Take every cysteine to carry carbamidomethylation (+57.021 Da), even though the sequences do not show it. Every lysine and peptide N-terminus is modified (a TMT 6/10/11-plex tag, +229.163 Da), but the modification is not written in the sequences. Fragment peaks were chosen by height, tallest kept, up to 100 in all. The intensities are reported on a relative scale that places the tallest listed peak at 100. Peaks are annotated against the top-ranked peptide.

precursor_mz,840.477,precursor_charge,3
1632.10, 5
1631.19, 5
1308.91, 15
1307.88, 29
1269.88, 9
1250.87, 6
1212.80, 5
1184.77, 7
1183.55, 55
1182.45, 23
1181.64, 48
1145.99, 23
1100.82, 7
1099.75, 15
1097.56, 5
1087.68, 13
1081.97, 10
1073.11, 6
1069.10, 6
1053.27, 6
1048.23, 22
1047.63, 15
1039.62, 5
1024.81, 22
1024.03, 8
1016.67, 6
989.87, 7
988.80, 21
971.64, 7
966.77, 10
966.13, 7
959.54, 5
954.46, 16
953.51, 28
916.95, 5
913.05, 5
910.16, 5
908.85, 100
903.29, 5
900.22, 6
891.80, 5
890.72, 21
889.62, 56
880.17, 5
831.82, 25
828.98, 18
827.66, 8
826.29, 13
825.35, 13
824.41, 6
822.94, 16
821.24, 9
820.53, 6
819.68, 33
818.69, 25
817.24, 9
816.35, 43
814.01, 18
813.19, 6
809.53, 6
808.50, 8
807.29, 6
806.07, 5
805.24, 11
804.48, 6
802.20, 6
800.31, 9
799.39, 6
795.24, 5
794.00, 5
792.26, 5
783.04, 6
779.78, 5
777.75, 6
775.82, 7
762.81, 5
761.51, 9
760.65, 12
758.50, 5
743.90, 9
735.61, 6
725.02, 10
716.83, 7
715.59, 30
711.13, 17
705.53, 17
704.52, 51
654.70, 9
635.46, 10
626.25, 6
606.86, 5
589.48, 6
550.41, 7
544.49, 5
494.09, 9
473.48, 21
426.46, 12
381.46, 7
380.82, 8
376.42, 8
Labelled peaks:
  376.42 y1
  426.46 b2
  473.48 y2
  494.09 b8^2
  550.41 b9^2
  589.48 b3
  635.46 b11^2
  654.70 y9^2
  704.52 b4
  705.53 b4+i
  711.13 y10^2
  760.65 y4
  816.35 y12^2 or b14^2
  818.69 b6
  880.17 y14^2
  889.62 y5 or b7
  908.85 y15^2
  966.13 y16^2
  971.64 y6-NH3
  988.80 y6
  989.87 y6+i
  1047.63 y17^2
  1087.68 y7
  1099.75 b9
  1100.82 b9+i
  1212.80 b10
  1250.87 y8
  1269.88 b11
  1307.88 y9
  1308.91 y9+i
Possible identities: {"PVYDGGAPIIGYVVEMRPK": 0.99}
PTMs: only the fixed ones
Elemental formula: C111[13C]8H189N25[15N]2O30S
Theoretical neutral mass: 2518.4023 Da
Matched intensity: 42%
Backbone bonds with an ion: 14 of 18
Protein: Titin (Ttn, A2ASS6)
Protein positions: 20309-20327
Order not shown by the fragments: P1-V2, A7-P8, V14-E15, M16-R17

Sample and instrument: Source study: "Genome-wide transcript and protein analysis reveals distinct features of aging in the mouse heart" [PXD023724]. Sample source (organism): Mus musculus. Recorded for this sample: strain: Diversity Outbred; material: heart; mixed in run: 10 mice of ages 6, 12 and 18 months, both sexes. Enzyme: trypsin. Spectra were recorded on Orbitrap Fusion using CID fragmentation. Fragment m/z values are accurate only to about 0.5.